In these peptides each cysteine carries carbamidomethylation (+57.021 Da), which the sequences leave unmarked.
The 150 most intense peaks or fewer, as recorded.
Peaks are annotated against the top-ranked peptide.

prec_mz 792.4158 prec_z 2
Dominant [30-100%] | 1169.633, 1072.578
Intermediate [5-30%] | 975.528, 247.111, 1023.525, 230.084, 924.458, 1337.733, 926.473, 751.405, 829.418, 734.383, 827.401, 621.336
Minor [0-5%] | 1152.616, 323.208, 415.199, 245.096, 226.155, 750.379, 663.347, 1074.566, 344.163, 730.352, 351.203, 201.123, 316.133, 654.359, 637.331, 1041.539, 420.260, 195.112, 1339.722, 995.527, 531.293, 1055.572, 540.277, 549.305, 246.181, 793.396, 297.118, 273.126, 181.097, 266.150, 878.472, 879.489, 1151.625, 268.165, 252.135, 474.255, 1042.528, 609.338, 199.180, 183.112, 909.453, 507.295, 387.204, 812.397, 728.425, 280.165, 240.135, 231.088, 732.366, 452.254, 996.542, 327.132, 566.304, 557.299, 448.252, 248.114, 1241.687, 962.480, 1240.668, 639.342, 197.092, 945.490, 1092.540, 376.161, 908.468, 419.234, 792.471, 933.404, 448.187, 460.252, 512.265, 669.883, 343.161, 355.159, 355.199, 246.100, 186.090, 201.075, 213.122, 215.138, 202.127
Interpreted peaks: {"246.18": "y2 +VK", "507.30": "y4 +AW[Trp->Kynurenin]", "621.34": "y5 +N", "750.38": "y6 +E", "878.47": "y7 +K", "975.53": "y8 +P", "1072.58": "y9 +P", "1169.63": "y10 +P", "1240.67": "y11 +A", "1337.73": "y12 +P", "247.11": "b2 +VM[Oxidation]", "344.16": "b3 +P", "415.20": "b4 +A", "419.23": "y3-17", "732.37": "y6-18", "1151.63": "y10-18", "1152.62": "y10-17", "183.11": "b2-64", "280.17": "b3-64", "351.20": "b4-64", "448.25": "b5-64", "945.49": "b9-18", "387.20": "a4", "195.11": "int. PP", "226.16": "int. PK", "245.10": "int. M[Oxidation]P", "266.15": "int. PAP", "316.13": "int. M[Oxidation]PA", "323.21": "int. PPK", "355.20": "int. PKE", "376.16": "int. NAW[Trp->Kynurenin]", "420.26": "int. PPPK", "460.25": "int. PAPPP", "540.28": "int. PKENA", "549.31": "int. PPPKE", "637.33": "int. PPKENA", "663.35": "int. PPPKEN", "730.35": "int. PKENAW[Trp->Kynurenin]", "246.10": "int. M[Oxidation]P+i", "248.11": "b2+i"}
Putative peptide: VM[Oxidation]PAPPPKENAW[Trp->Kynurenin]VK (prob. 85%) or anything else (prob. 15%)
Modifications: oxidation on M2 and oxidation to kynurenine on W12; Formula: C72H114N18O20S; Intensity explained: 69%; Bonds covered: 10 of 13; Protein match: Eukaryotic translation initiation factor 4B (EIF4B, P23588); Protein's organism: Homo sapiens; Measured neutral mass: 1582.817 Da; Order not shown by the fragments: V1-M2, A11-W12, V13-K14

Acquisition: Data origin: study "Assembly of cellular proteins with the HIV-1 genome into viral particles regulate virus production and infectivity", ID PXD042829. The material is from Homo sapiens. The sample: strain: SupT1; material: Flag immunoprecipitate from cell lysate. Protein cleavage by trypsin. Measurements were performed with Q Exactive as the instrument. The peak lists were processed by MaxQuant, which moves fragments of known charge to their 1+ m/z.